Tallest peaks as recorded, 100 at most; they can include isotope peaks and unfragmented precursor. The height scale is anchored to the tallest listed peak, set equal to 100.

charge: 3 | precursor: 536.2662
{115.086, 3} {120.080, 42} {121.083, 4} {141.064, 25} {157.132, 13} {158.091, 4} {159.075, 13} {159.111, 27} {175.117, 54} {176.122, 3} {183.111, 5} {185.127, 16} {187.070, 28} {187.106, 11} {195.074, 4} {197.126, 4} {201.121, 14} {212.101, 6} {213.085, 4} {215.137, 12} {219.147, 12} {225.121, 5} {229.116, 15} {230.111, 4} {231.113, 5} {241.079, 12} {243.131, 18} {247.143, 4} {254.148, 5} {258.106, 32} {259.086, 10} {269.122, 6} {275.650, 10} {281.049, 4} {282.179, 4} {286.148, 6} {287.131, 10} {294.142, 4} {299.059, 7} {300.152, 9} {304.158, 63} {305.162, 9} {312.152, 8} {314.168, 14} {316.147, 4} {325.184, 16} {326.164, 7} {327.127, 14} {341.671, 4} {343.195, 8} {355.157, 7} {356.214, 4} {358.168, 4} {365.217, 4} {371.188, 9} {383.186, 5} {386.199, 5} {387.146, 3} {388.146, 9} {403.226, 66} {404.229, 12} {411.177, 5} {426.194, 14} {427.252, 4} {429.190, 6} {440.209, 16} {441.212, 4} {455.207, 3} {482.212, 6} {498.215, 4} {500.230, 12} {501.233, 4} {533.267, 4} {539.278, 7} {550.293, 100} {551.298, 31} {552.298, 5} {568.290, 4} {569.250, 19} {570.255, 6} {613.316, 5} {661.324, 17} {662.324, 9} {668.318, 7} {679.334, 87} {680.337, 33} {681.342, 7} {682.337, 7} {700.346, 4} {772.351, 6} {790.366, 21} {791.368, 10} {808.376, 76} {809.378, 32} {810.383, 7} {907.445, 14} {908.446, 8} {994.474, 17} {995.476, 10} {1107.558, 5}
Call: ADALQ(+0.98)LSVEEFVER
Chance of being right: 0.99
Formula: C70H111N17O26
Precursor error: -7.4 ppm
Bond coverage: 12 of 13
Organism: Homo sapiens
Identified fragments: imm(F) (120.080), imm(F) iso1 (121.083), internal AL-CO (157.132), y1-NH3 (158.091), a2 (159.075), internal SV-CO (159.111), y1 (175.117), y1 iso1 (176.122), internal LS-H2O (183.111), internal AL (185.127), b2 (187.070), internal SV (187.106), internal LS (201.121), internal LQ(+0.98)-CO (215.137), internal FV-CO (219.147), internal VE (229.116), a3 (230.111), internal LQ(+0.98) (243.131), internal FV (247.143), b3 (258.106), y4++ (275.650), y2-H2O (286.148), y2-NH3 (287.131), internal DAL (300.152), y2 (304.158), y2 iso1 (305.162), internal ALQ(+0.98) (314.168), internal SVE (316.147), a4 (343.195), internal LQ(+0.98)L (356.214), b4 (371.188), y3-NH3 (386.199), y3 (403.226), y3 iso1 (404.229), internal ALQ(+0.98)L (427.252), internal DALQ(+0.98) (429.190), b5 (500.230), b5 iso1 (501.233), y4-NH3 (533.267), y4 (550.293), y4 iso1 (551.298), y4 iso2 (552.298), b6 (613.316), y5-H2O (661.324), y5-H2O iso1 (662.324), y5 (679.334), y5 iso1 (680.337), y5 iso2 (681.342), b7-H2O (682.337), b7 (700.346), y6-H2O (790.366), y6-H2O iso1 (791.368), y6 (808.376), y6 iso1 (809.378), y6 iso2 (810.383), y7 (907.445), y7 iso1 (908.446), y8 (994.474), y8 iso1 (995.476), y9 (1107.558)

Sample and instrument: The sample derives from Homo sapiens. For digestion, trypsin was used. Spectra were acquired by HCD fragmentation.